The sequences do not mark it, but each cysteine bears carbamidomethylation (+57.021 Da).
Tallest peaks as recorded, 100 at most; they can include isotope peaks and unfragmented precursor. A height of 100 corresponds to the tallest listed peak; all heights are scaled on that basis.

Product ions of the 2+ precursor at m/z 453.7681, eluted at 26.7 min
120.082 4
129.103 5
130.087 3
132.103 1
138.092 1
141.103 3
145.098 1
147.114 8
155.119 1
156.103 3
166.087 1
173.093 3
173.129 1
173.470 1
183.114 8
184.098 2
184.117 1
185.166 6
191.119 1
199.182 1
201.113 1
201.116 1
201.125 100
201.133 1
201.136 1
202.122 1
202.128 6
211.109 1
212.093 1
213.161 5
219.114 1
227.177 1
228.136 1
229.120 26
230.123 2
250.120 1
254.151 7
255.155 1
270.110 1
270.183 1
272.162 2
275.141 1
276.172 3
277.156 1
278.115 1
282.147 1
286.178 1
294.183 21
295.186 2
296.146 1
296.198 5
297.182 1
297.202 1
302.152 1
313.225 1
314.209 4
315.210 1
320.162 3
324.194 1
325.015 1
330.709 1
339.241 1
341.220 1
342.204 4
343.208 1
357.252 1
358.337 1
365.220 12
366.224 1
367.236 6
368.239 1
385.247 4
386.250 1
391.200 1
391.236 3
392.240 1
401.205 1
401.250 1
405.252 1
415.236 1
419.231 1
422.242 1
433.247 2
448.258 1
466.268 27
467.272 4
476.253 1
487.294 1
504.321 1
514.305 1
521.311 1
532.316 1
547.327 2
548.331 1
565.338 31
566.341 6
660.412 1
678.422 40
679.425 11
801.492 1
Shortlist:
- DLLVTAFK | firm, 99%
Mods: none
Monoisotopic mass: 905.5222 Da
Precursor mass error: -0.6 ppm
Bonds covered: 6 of 7
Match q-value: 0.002
Protein match: LL-diaminopimelate aminotransferase (dapC, Q1Q3U7)
Organism: Kuenenia stuttgartiensis
Order taken from the database: D1-L2
Ions assigned:
120.082,imm(F)
129.103,y1-18
130.087,y1-17
145.098,internal TA-28
147.114,y1
173.093,internal TA
185.166,internal LV-28
191.119,internal AF-28
199.182,internal LL-28
201.125,a2
211.109,b2-18
213.161,internal LV
219.114,internal AF
227.177,internal LL
229.120,b2
230.123,b2 13C
254.151,internal VTA-18
255.155,internal VTA-18 13C
272.162,internal VTA
276.172,y2-18
277.156,y2-17
294.183,y2
295.186,y2 13C
302.152,internal TAF-18
314.209,a3
315.210,a3 13C
320.162,internal TAF
324.194,b3-18
330.709,y6-18(2+)
342.204,b3
343.208,b3 13C
365.220,y3
366.224,y3 13C
385.247,internal LVTA
386.250,internal LVTA 13C
419.231,internal VTAF
448.258,y4-18
466.268,y4
467.272,y4 13C
547.327,y5-18
548.331,y5-18 13C
565.338,y5
566.341,y5 13C
660.412,y6-18
678.422,y6
679.425,y6 13C

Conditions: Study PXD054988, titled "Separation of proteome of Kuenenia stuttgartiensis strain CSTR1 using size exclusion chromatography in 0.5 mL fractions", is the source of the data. Organism: Candidatus Kuenenia stuttgartensis. Cell extract of the anammox bacterium Kuenenia stuttgartiensis strain CSTR1 was separated by size exclusion chromatography into 0.5 mL fractions. Each fraction and the crude extract were analysed by shotgun proteomics to map protein elution profiles. French press lysis, SEC (Superdex 200, 100 mM ammonium bicarbonate), GAPDH internal standard, DTT/IAA, trypsin digestion, C18 desalting, nano-LC-MS/MS on Orbitrap Fusion, 60 min gradient. Sample conditions: run type: fraction series; strain: CSTR1; material: cell extract; extract: size exclusion fraction F17 (0.5 mL); fraction: F17. Protease: trypsin. The instrument was Orbitrap Fusion, and the fragmentation method was HCD.